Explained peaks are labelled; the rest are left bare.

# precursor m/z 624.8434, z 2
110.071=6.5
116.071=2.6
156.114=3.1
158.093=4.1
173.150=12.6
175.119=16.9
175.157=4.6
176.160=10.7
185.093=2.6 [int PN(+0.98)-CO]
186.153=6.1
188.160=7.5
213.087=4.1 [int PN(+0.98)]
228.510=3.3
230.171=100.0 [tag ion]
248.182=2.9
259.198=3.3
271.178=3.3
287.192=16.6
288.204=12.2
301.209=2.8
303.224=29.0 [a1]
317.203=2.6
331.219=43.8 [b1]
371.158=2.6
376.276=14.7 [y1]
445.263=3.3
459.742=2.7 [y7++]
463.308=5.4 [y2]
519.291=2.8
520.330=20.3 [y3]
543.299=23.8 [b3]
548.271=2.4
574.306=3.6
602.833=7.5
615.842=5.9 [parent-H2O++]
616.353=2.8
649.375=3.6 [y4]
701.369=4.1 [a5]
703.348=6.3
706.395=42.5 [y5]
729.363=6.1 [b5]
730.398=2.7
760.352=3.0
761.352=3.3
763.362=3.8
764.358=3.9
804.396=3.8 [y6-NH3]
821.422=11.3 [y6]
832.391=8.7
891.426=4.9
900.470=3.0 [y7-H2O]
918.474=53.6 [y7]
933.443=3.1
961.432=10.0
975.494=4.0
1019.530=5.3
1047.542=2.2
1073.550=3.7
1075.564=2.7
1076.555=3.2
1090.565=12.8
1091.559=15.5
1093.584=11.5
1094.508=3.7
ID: (+229.16)-TPN(+0.98)GEGSK(+229.16)
Certainty: 0.99
Other contenders: none close
Modifications: a TMT 6/10/11-plex tag on the N-terminus, deamidation on N3 and a TMT 6/10/11-plex tag on K8; Elemental formula: C47[13C]8H91N11[15N]2O19; Calculated monoisotopic mass: 1247.6763 Da; Error: -3.3 ppm; Intensity explained: 59%; Protein match: Small ribosomal subunit protein uS10 (RPS20, P38701); Organism: Saccharomyces cerevisiae; Observed mass: 1247.672 Da; Residues whose order the peaks leave open: none

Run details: The analysed material came from Saccharomyces cerevisiae. Cleaved with trypsin. Measurements were performed with Q Exactive as the instrument.